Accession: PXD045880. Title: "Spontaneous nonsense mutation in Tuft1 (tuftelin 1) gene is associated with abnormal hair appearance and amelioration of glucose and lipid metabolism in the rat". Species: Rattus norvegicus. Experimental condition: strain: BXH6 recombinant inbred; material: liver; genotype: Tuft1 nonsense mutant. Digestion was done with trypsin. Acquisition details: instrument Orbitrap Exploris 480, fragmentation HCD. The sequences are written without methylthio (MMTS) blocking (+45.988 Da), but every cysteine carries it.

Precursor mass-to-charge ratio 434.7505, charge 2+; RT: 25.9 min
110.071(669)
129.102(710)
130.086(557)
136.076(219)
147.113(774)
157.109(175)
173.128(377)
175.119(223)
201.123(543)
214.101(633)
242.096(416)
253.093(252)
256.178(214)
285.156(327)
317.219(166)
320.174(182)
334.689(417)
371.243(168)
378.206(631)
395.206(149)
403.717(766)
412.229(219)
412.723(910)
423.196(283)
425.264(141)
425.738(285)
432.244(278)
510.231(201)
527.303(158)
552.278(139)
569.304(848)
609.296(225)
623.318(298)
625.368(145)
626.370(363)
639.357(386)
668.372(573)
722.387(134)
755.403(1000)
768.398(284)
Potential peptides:
- LSVHDAVK	near certain
Modifications: none
Chemical formula: C38H65N11O12
Matched intensity: 60%
Bonds covered: 7 of 7
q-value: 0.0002
Organism: Rattus norvegicus
Residues the ladder does not order: none
Explained peaks:
110.071(669) "immonium H"
129.102(710) "y1-H2O"
130.086(557) "y1-NH3"
136.076(219) "unknown"
147.113(774) "y1"
157.109(175) "unknown"
173.128(377) "a2"
175.119(223) "unknown"
201.123(543) "b2"
214.101(633) "unknown"
242.096(416) "unknown"
253.093(252) "HD internal"
256.178(214) "unknown"
285.156(327) "y5^2"
317.219(166) "y3"
320.174(182) "unknown"
334.689(417) "y6^2"
371.243(168) "unknown"
378.206(631) "y7^2"
395.206(149) "unknown"
403.717(766) "unknown"
412.229(219) "unknown"
412.723(910) "unknown"
423.196(283) "VHDA internal"
425.264(141) "unknown"
425.738(285) "precursor-H2O^2"
432.244(278) "y4"
510.231(201) "unknown"
527.303(158) "unknown"
552.278(139) "b5"
569.304(848) "y5"
609.296(225) "unknown"
623.318(298) "b6"
625.368(145) "unknown"
626.370(363) "unknown"
639.357(386) "unknown"
668.372(573) "y6"
722.387(134) "b7"
755.403(1000) "y7"
768.398(284) "unknown"